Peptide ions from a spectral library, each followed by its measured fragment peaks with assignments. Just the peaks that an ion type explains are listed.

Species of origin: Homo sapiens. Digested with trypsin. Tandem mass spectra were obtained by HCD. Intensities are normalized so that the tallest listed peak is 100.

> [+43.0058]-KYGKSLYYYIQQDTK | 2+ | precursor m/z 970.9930
(136.076 28) immonium Y
(147.113 21) y1
(230.149 11) y2-H2O
(242.150 9) int. IQ
(248.160 100) y2
(299.137 10) int. YY-CO
(327.132 9) int. YY
(349.186 13) int. YGK
(363.187 37) y3
(473.242 16) y4-H2O
(474.219 18) y4-NH3
(491.247 45) y4
(503.260 27) b4-NH3
(601.292 22) y5-H2O
(602.278 32) y5-NH3
(619.303 52) y5
(703.377 9) b6-NH3
(732.390 45) y6
(766.385 9) y12-H2O++
(803.907 9) y13++
(866.438 11) b7-NH3
(883.465 16) b7
(885.445 11) y14++
(895.451 58) y7
(962.477 55) parent-NH3++
(1029.505 8) b8-NH3
(1046.531 18) b8
(1058.511 56) y8
(1209.584 16) b9
(1221.579 57) y9
(1322.666 17) b10
(1334.656 17) y10
(1403.696 11) y11-H2O
(1421.691 60) y11
(1450.733 15) b11
(1606.804 16) y13
(1693.831 11) b13
Confidence: 99%

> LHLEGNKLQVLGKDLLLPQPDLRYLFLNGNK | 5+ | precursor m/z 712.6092
(251.149 75) b2
(261.156 6) y2
(318.176 11) y3
(342.201 5) int. DLL
(364.233 23) b3
(432.218 8) y4
(438.196 7) int. PQPD
(493.276 7) b4
(545.302 6) y5
(553.658 9) b15+++
(558.968 10) y14+++
(566.824 8) b10++
(619.355 41) y10++
(623.367 7) b11++
(664.340 7) b6
(692.369 6) y6
(716.888 10) y12-NH3++
(725.393 56) y12++
(764.920 5) b14-NH3++
(773.440 16) b14++
(780.911 8) y13-NH3++
(789.424 7) y13++
(789.923 7) y13++ isotope
(792.434 7) b7
(829.439 11) y14-NH3++
(837.949 100) y14++
(886.521 13) b16++
(887.513 8) b8-H2O
(894.493 13) y15++
(894.991 17) y15++ isotope
(943.059 7) b17++
(1033.576 6) b9
(1132.635 11) b10
(1237.704 11) y10
(1245.722 8) b11
(1432.760 11) y12-NH3
(1449.782 25) y12
Confidence: 99%

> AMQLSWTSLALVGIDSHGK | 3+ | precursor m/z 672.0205
(147.113 8) y1
(159.092 8) immonium W
(173.128 8) int. LS-CO
(175.090 36) a2
(185.128 5) int. LA
(201.123 20) int. LS
(203.085 22) b2
(204.134 6) y2
(214.155 12) int. QL-CO
(242.150 10) int. QL
(246.124 5) int. SW-CO
(260.105 7) int. MQ
(274.119 18) int. SW
(331.143 31) b3
(428.225 26) y4
(543.249 20) y5
(656.336 22) y6
(713.357 100) y7
(812.425 55) y8
(925.522 33) y9
(996.558 39) y10
(1109.618 11) y11
(1196.677 10) y12
(1297.701 7) y13
(1298.715 10) y13 isotope
(1299.724 10) y13 2nd isotope
Confidence: 99%